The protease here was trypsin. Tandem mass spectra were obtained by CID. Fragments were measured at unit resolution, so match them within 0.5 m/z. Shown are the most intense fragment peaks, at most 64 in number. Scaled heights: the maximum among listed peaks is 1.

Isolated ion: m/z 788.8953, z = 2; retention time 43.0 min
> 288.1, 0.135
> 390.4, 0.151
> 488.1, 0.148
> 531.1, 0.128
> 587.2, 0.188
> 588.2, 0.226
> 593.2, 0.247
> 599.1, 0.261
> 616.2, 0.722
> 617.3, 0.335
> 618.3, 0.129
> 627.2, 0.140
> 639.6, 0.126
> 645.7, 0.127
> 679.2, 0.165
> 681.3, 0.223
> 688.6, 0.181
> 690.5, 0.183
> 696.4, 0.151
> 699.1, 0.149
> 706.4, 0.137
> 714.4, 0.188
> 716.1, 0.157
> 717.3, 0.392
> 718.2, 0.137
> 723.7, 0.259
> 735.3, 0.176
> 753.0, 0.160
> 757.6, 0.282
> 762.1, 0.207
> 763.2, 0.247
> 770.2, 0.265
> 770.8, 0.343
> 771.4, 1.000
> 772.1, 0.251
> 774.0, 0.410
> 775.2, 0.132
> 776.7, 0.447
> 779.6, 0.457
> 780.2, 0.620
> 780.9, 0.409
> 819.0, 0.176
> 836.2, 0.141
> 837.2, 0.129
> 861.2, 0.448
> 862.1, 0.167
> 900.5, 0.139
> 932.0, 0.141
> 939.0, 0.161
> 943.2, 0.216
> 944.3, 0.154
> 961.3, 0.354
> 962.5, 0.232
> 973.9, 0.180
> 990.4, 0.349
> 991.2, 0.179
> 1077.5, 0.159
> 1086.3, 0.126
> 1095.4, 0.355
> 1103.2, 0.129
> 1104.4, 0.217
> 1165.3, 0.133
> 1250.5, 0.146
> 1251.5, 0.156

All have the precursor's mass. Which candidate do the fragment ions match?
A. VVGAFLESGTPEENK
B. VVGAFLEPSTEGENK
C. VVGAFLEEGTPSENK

(A)

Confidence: 99%
Peak assignments: 587.2 is b6 | 616.2 is y5 | 617.3 is y5 isotope | 716.1 is b7 | 717.3 is y6 | 718.2 is y6 isotope | 774.0 is y7 | 775.2 is y7 isotope | 779.6 is p-H2O 2+ | 861.2 is y8 | 862.1 is y8 isotope | 961.3 is b10 | 962.5 is b10 isotope | 990.4 is y9 | 991.2 is y9 isotope | 1250.5 is y11